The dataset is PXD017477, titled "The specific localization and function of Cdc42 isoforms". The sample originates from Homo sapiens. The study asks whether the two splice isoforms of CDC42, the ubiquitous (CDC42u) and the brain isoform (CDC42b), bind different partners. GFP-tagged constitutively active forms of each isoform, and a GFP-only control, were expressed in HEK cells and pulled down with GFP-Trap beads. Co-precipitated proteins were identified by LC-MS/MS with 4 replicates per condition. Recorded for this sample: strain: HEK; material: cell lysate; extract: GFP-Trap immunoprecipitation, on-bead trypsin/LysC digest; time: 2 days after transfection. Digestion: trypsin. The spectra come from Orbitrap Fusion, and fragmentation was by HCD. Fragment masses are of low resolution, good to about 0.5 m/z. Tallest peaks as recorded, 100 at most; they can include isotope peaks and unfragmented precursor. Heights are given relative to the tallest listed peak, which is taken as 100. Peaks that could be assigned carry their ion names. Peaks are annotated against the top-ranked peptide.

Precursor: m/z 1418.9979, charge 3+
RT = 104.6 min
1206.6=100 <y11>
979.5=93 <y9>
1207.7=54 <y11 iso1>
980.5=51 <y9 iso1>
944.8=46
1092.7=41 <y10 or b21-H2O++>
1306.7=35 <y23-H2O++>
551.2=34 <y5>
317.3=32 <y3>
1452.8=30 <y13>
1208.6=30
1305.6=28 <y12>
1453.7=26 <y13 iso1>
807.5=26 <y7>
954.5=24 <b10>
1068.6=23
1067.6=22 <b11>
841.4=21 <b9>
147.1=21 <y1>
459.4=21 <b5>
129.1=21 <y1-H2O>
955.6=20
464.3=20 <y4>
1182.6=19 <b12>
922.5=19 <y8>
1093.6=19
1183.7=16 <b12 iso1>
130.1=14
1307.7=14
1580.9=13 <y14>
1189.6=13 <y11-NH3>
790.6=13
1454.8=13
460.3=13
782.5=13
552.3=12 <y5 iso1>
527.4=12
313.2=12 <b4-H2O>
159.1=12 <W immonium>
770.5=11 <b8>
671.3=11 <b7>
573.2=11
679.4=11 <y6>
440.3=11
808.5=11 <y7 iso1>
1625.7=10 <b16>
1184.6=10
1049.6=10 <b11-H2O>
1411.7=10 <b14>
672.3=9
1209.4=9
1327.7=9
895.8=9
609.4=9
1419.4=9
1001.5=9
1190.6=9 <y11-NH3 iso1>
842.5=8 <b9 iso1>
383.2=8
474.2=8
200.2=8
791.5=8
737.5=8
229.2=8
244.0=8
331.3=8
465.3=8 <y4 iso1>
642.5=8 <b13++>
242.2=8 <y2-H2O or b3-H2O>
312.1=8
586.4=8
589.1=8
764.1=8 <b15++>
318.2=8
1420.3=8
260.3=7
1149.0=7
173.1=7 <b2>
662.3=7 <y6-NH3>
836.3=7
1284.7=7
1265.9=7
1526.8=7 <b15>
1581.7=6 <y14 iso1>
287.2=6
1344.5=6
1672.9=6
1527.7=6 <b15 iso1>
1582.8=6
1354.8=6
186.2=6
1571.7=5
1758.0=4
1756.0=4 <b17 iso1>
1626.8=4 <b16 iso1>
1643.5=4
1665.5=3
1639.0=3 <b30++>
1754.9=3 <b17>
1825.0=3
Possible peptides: {"TASAKPDVALLDTQDVENMSDDDGWQFVNLGDQQSFGIK": "near certain, 99%"}
Molecular formula: C183H280N48O67S
Monoisotopic mass: 4253.9699 Da
Mass error: +0.5 ppm
Matched intensity: 65%
Cleavages seen: 25 of 38
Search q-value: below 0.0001
From protein: Ran-binding protein 6 (RANBP6, O60518)
Organism: Homo sapiens
Order not shown by the fragments: T1-A2, S3-K5, P6-D7, N18-W25, N29-L30, G37-I38